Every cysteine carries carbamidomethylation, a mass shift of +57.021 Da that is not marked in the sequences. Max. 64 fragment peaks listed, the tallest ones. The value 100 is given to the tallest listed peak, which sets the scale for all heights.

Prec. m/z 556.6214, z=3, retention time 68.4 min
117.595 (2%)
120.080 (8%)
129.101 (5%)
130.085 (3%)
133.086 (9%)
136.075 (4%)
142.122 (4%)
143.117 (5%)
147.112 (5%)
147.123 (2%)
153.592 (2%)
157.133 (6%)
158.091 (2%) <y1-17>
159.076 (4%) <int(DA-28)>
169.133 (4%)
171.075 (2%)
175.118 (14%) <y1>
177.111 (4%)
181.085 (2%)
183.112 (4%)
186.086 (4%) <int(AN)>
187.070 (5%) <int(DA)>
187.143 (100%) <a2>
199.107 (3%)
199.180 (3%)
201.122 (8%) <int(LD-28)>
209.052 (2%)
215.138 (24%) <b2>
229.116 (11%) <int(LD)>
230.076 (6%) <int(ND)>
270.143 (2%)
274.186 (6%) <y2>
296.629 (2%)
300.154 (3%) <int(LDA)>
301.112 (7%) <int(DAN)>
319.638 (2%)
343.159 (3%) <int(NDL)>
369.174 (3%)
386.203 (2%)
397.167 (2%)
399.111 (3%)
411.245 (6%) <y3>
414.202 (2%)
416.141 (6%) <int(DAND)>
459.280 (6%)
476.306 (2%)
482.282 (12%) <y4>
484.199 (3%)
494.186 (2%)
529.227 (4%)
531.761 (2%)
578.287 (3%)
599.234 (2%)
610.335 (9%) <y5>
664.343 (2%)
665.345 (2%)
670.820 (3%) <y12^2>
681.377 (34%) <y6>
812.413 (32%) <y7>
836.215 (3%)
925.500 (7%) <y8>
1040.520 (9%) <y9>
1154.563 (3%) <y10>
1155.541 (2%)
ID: TLLDANDLMAQAHVR
Confidence: 0.99
Modifications: none
Chemical formula: C70H118N22O23S
Intensity explained: 71%
Cleavages seen: 12 of 14
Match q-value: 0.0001
Protein match: CBS domain-containing protein (NITMOv2_1775, A0A0K2GB69)
Residues: 87-101
Observed mass: 1666.842 Da
Stretches of unproven order: T1-L2, D4-A5

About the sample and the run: The sample is from Nitrospira moscoviensis. Recorded for this sample: run type: fraction series; strain: M-1; genome: NZ_CP011801.1; material: cells; medium: NOB mineral salts medium with nitrite; setting: membrane bioreactor, steady state; extract: soluble protein fraction, high pH reversed-phase fractionated; fraction: high pH fraction 4. The proteins were cleaved with trypsin. The instrument used was Q Exactive.